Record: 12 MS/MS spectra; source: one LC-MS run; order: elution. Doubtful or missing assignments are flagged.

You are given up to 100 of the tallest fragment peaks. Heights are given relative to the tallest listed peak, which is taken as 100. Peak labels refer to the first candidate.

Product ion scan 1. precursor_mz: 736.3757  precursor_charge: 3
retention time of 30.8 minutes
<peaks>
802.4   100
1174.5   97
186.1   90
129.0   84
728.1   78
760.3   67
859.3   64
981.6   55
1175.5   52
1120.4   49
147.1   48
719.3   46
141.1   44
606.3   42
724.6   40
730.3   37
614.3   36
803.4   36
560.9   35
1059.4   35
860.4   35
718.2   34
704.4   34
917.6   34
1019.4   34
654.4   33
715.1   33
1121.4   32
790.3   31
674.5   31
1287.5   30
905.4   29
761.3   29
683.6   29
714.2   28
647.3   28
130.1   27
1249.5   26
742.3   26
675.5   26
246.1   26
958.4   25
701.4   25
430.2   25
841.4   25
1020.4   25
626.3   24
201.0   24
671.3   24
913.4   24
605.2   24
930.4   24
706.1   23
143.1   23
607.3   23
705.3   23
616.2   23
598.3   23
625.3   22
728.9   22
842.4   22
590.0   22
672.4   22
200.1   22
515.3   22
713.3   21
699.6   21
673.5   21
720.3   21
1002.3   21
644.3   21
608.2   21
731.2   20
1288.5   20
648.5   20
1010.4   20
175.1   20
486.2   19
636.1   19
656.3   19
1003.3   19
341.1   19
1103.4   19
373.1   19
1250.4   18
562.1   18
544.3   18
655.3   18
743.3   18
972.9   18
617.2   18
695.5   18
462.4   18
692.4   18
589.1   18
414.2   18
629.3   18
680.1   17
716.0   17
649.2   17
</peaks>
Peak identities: none
Candidate sequences: unidentified

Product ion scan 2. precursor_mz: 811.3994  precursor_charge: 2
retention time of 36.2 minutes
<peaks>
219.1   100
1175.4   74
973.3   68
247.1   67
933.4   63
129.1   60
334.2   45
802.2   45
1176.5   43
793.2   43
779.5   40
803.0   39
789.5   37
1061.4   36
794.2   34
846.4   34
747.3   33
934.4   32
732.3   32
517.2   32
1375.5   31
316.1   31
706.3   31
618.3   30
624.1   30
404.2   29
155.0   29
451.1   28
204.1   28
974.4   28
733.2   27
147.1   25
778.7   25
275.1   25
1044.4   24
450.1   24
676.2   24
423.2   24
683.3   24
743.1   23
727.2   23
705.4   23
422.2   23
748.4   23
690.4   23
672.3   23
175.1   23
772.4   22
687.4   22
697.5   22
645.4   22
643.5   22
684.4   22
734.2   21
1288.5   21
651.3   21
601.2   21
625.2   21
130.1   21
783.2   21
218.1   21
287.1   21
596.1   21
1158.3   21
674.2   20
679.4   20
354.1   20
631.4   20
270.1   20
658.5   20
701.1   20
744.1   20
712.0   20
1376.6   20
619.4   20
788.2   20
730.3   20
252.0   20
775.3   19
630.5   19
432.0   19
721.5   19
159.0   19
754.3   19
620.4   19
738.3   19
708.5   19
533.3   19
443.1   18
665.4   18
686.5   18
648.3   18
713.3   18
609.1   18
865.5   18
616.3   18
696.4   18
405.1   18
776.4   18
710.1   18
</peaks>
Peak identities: a2 219.1; y10 1175.4; b2 247.1; y8 933.4; y1-18 129.1; b3 334.2; prec-18^2+ 802.2; y10 isotope 1176.5; y9 1061.4; y7 846.4; y8 isotope 934.4; y6 732.3; y4 517.2; y12 1375.5; b3-18 316.1; y3 404.2; y1 147.1; b6-17 672.3; y5 645.4; y11 1288.5; y2 218.1; y12 isotope 1376.6; a5 533.3
Candidate sequences:
#1 M[+15.9949]VSLNQSNSQLE[+57.0215]AK [moderate]

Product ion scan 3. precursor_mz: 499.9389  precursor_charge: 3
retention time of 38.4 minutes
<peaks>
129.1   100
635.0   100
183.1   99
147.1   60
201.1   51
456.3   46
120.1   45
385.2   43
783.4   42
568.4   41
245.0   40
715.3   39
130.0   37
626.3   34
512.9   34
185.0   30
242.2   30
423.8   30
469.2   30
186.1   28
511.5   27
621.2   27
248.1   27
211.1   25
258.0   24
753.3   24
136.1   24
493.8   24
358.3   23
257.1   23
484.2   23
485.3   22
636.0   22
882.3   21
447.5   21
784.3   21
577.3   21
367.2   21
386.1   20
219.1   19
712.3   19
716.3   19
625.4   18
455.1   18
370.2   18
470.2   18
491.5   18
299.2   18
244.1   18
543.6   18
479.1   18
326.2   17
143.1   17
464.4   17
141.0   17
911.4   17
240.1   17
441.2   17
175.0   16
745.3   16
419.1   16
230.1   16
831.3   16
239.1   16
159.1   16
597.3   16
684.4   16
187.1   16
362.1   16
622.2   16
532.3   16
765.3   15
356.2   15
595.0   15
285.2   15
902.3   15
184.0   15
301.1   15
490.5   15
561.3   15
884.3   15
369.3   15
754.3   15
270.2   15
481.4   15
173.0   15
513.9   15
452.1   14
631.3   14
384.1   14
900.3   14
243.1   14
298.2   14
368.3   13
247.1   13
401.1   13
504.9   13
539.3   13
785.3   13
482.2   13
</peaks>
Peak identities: y1-18 129.1; y11^2+ 635.0; y1 147.1; a2 201.1; y8^2+ 456.3; y3 385.2; y7 783.4; y9^2+ 512.9; y2 248.1; b2-18 211.1; prec-18^3+ 493.8; y4 484.2; y7 isotope 784.3; y10^2+ 577.3; y6 712.3; b11^2+ 625.4; y8 911.4; y5 597.3; y12^2+ 684.4; b8 900.3
Candidate sequences:
#1 EVDELKADLVHTK as its M+1 isotope [very high]
PTMs: none

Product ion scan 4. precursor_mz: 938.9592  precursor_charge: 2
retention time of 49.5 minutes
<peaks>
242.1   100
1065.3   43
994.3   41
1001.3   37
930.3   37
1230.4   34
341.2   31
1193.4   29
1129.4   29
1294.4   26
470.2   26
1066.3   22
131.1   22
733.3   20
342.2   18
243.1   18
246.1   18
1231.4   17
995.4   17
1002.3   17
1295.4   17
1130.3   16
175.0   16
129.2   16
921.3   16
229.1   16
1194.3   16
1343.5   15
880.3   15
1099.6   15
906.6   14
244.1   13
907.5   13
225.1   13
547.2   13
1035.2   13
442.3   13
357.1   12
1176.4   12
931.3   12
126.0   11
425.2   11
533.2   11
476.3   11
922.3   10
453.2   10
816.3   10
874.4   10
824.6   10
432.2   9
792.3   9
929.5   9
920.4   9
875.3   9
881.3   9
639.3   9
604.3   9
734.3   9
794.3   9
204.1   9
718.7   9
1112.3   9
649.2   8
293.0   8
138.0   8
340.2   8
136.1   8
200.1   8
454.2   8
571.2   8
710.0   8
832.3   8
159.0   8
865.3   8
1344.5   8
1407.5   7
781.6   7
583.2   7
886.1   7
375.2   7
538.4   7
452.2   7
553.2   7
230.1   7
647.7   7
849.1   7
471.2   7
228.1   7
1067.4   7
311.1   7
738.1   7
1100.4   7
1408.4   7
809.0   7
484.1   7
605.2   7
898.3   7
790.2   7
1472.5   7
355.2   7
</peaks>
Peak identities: b2 242.1; y9 1065.3; y8 994.3; prec-18^2+ 930.3; b3 341.2; y10 1193.4; y11 1294.4; b4 470.2; y9 isotope 1066.3; y6 733.3; y2 246.1; y8 isotope 995.4; y11 isotope 1295.4; y1 175.0; y2-17 229.1; y10 isotope 1194.3; y7 880.3; b2-17 225.1; y5 547.2; a4 442.3; y3-18 357.1; y9^2+ 533.2; y4 476.3; b4-17 453.2; y7 isotope 881.3; y6 isotope 734.3; b7-18 794.3; b8-18 865.3; y12 1407.5; b5 583.2; y3 375.2; b4-18 452.2; y11^2+ 647.7; b4 isotope 471.2; y2-18 228.1; y12 isotope 1408.4
Candidate sequences:
#1 LQVELTQANM[+15.9949]E[+57.0215]ATEAR [low]
#2 LQVELTQANM[+15.9949]EATE[+57.0215]AR [very low]
Positional isomers that this scan does not fully resolve.

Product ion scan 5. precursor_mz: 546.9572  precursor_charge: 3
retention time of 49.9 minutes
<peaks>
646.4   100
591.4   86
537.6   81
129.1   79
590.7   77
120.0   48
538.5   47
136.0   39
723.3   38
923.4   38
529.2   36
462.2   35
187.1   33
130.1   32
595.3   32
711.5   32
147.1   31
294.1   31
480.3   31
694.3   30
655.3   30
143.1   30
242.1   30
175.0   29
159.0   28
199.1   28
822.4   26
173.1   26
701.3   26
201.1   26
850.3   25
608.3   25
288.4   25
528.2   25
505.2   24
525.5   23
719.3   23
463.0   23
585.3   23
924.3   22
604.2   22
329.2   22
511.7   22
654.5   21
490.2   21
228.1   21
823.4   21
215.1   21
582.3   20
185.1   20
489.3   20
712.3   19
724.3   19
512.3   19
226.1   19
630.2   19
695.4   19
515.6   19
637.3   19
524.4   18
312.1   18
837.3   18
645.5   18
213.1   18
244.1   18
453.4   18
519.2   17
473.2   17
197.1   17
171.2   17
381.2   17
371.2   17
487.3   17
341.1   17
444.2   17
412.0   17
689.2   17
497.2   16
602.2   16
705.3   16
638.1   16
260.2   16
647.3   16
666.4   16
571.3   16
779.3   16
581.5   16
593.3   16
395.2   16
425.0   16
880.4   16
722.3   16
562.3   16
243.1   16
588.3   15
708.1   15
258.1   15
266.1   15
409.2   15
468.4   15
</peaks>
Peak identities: y11^2+ 590.7; F immonium 120.0; y6 723.3; y8 923.4; y8^2+ 462.2; y13^2+ 711.5; y4 480.3; y1 175.0; y7 822.4; y5 608.3; y8 isotope 924.3; y9^2+ 511.7; y6 isotope 724.3; b3-18 312.1; y7^2+ 412.0; y10^2+ 562.3
Candidate sequences:
#1 ESLQGTVTVDKFTGR as its M+1 isotope [very high]
PTMs: none

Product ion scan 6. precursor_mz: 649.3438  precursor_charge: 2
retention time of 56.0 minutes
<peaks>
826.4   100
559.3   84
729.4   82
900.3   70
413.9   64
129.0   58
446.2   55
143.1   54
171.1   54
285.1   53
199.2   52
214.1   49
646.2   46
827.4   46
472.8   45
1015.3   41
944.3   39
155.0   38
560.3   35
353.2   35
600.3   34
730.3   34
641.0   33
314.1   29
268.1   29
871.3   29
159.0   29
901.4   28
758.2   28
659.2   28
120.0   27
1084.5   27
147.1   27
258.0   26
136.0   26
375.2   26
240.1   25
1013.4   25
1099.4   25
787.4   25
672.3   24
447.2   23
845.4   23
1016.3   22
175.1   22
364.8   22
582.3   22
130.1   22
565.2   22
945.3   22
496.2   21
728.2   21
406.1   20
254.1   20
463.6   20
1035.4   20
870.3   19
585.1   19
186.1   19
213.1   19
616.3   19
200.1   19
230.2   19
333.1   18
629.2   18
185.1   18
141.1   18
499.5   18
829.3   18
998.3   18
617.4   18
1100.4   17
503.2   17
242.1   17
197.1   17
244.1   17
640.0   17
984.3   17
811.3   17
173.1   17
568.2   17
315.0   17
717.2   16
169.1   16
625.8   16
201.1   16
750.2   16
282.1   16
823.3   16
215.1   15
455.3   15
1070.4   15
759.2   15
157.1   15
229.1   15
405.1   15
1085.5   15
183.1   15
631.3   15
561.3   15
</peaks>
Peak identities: y6 900.3; y1-18 129.0; b3 285.1; b2 214.1; y9^2+ 600.3; b3-17 268.1; y6 isotope 901.4; y4 659.2; y8 1084.5; y1 147.1; Y immonium 136.0; y7 1013.4; y5 787.4; y3 496.2; a2 186.1; y2 333.1; b2-17 197.1; y8 isotope 1085.5
Candidate sequences:
#1 VNAILQYYE[+57.0215]K [high]
PTMs: carbamidomethylation on E9

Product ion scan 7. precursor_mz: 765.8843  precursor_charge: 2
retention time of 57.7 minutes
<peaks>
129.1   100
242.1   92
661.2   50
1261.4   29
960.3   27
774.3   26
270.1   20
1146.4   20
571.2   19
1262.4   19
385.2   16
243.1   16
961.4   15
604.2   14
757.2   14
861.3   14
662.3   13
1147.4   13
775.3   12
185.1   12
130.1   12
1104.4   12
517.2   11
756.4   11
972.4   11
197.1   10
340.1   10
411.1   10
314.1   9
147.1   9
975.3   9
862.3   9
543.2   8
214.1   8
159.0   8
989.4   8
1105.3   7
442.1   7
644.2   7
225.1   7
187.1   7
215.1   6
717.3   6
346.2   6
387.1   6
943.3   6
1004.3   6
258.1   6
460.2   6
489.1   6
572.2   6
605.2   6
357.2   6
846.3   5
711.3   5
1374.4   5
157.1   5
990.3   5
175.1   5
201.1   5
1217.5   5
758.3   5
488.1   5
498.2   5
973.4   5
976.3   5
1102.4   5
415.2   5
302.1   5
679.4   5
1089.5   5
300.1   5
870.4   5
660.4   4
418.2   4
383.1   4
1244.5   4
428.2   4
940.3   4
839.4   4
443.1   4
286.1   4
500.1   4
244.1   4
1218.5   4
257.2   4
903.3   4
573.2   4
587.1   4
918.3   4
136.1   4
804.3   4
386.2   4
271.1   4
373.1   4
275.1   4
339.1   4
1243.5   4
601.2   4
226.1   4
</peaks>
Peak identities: a1 or y1-18 129.1; a2 242.1; y7 661.2; y12 1261.4; y9 960.3; y8 774.3; b2 270.1; y11 1146.4; b5 571.2; y12 isotope 1262.4; b3 385.2; y9 isotope 961.4; y6 604.2; b6 757.2; y7 isotope 662.3; y11 isotope 1147.4; y8 isotope 775.3; y5 517.2; y1 147.1; a5 543.2; W immonium 159.0; b4 442.1; y7-17 644.2; y3 346.2; y9-17 943.3; y2-17 258.1; y4 460.2; b5 isotope 572.2; y6 isotope 605.2; a3 357.2; b1 157.1; b6 isotope 758.3; y10 1089.5; b7 870.4; y12-17 1244.5; y5-17 500.1; y6-17 587.1; b3 isotope 386.2; y2 275.1; y12-18 1243.5
Candidate sequences:
#1 [+57.0215]-VLDGEWLGSGNAQK [high]
PTMs: carbamidomethylation on the N-terminus

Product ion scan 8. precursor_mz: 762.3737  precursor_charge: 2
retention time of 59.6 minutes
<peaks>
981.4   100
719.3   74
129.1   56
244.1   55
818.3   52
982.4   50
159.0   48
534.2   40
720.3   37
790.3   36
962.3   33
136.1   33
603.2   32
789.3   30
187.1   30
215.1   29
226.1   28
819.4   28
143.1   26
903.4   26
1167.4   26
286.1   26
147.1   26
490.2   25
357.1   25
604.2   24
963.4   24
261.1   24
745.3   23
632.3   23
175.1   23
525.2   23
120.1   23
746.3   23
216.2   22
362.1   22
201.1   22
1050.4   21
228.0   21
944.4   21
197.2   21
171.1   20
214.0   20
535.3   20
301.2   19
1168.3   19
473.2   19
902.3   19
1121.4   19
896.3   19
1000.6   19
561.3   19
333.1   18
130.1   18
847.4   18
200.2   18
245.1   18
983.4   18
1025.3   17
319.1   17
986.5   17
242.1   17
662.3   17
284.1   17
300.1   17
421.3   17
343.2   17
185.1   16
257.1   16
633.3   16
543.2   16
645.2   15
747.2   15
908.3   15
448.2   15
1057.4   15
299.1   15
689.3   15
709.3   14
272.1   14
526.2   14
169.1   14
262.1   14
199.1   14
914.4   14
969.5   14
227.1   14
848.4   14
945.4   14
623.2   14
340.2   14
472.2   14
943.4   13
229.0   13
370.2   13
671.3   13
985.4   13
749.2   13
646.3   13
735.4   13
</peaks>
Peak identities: none
Candidate sequences: no peptide assigned

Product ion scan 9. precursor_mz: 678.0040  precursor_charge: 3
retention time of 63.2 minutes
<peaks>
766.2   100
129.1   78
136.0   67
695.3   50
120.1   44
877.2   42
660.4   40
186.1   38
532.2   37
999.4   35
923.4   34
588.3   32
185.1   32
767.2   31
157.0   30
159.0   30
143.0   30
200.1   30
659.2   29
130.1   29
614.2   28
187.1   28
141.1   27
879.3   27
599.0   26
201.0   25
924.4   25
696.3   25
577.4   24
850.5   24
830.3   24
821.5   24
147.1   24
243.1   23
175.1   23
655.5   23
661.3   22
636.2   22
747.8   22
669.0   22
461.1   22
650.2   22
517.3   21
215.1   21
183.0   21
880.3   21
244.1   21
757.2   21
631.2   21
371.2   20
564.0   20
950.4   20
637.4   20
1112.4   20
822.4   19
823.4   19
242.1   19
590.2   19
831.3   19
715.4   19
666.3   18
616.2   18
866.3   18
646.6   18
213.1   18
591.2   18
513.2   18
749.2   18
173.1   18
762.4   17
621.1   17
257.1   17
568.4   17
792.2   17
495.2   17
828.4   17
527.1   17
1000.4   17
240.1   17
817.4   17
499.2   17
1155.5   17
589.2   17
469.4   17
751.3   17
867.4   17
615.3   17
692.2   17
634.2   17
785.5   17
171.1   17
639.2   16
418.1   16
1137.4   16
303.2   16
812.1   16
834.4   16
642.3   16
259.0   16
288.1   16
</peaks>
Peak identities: none
Candidate sequences: not identified

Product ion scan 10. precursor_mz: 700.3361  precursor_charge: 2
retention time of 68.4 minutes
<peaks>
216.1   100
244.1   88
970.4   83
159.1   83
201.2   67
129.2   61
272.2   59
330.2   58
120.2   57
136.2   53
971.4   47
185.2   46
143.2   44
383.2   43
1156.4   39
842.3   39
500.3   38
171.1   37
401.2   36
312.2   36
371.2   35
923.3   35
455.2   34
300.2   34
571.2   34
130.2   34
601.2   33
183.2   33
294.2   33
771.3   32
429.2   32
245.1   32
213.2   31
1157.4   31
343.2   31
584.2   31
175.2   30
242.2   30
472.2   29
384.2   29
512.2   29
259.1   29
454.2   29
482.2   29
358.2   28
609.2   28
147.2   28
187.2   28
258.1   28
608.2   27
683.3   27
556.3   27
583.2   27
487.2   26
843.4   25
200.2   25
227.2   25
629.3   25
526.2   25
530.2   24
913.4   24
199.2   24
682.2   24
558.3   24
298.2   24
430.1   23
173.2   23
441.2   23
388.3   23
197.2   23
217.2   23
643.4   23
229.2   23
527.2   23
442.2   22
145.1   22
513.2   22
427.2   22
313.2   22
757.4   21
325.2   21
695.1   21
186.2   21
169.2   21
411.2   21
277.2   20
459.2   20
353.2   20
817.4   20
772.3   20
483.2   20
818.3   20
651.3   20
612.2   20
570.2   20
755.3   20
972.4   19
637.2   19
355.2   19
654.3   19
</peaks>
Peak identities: a2 216.1; b2 244.1; y9 970.4; W immonium 159.1; Y immonium 136.2; y9 isotope 971.4; y10 1156.4; y7 842.3; y6 771.3; y10 isotope 1157.4; y1 147.2; y2-17 258.1; y5 608.2; b4 487.2; y7 isotope 843.4; b6 629.3; a5 530.2; y8 913.4; b5 558.3; y3 388.3; a4 459.2; y6 isotope 772.3
Candidate sequences:
#1 [+57.0215]-DAWGAAYGYIQK [moderate]
#2 D[+57.0215]AWGAAYGYIQK [very low]
Positional isomers that this scan does not fully resolve.

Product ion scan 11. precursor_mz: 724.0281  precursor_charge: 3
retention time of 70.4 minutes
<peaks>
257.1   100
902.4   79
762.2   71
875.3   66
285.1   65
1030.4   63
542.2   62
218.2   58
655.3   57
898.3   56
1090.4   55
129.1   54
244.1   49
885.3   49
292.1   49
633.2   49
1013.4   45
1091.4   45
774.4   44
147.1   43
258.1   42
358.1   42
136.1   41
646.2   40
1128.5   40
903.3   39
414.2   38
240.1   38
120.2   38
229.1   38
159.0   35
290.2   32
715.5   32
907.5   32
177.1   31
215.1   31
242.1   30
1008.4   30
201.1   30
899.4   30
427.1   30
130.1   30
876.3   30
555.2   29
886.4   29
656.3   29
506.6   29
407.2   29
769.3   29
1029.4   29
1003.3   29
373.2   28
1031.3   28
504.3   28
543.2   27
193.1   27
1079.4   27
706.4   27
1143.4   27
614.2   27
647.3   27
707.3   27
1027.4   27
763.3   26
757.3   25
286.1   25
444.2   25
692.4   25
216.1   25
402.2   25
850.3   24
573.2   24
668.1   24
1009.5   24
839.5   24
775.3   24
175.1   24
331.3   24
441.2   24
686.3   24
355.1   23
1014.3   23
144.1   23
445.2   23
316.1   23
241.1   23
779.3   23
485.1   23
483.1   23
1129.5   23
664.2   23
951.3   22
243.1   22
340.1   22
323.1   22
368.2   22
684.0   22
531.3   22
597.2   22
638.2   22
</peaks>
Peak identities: a2 257.1; y8 902.4; b2 285.1; y9 1030.4; b4 542.2; y2 218.2; b5 655.3; b7 898.3; b14^2+ or y8-17 885.3; y7 774.4; y1 147.1; y6 646.2; y8 isotope 903.3; b3 414.2; b7 isotope 899.4; b5 isotope 656.3; b6 769.3; y9 isotope 1031.3; b4 isotope 543.2; b8 1027.4; y7-17 757.3; y4 402.2; y7 isotope 775.3; y3 331.3; a1 144.1; y5 531.3; b5-17 638.2
Candidate sequences:
#1 [+57.0215]-NIEQLNEELQQQDEAIAK [moderate]

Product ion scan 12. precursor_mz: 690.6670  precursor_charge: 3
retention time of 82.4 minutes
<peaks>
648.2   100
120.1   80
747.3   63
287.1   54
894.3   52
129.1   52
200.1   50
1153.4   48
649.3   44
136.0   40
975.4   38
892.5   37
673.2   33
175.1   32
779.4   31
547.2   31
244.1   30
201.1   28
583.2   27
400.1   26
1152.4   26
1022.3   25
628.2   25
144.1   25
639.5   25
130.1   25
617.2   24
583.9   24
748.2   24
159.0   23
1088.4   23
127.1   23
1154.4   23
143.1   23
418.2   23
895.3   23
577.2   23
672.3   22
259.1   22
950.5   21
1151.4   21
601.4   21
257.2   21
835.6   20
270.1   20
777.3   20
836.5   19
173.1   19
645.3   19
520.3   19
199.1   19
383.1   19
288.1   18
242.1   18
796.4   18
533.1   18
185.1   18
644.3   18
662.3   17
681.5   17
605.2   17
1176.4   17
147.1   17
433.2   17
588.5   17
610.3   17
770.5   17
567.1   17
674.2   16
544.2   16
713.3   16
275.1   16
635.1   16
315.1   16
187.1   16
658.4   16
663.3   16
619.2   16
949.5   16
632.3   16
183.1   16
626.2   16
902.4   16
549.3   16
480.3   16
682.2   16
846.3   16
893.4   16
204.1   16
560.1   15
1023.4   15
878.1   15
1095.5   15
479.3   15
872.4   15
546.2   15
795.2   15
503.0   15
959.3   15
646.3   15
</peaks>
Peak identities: y5 648.2; F immonium 120.1; y6 747.3; b2 287.1; y7 894.3; y5 isotope 649.3; Y immonium 136.0; y14^2+ 892.5; y1 175.1; y12^2+ 779.4; y4 547.2; b3 400.1; y8 1022.3; b5 628.2; y6 isotope 748.2; y3 418.2; y7 isotope 895.3; y9 1151.4; b3-17 383.1; b10^2+ 662.3; b9 1176.4; b7-17 902.4; y8 isotope 1023.4
Candidate sequences:
#1 [+57.0215]-NDLLDKYEQFVTEQDR [low]
#2 ND[+57.0215]LLDKYEQFVTEQDR [very low]
Positional isomers that this scan does not fully resolve.

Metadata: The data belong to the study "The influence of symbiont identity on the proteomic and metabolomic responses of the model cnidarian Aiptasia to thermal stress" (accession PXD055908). Source species: Exaiptasia diaphana. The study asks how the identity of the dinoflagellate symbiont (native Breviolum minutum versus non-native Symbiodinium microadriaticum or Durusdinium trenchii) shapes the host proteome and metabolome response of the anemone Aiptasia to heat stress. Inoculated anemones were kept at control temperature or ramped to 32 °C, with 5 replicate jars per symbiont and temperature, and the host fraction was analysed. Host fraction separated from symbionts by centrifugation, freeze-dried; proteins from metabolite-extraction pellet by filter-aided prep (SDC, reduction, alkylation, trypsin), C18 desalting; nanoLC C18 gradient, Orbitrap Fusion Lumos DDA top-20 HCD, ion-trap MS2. Sample conditions: material: host tissue fraction (symbionts removed). The proteins underwent trypsin digestion. The fragmentation method was HCD, and the measurements were made on Orbitrap Fusion Lumos. Fragment tolerance: 0.5 m/z.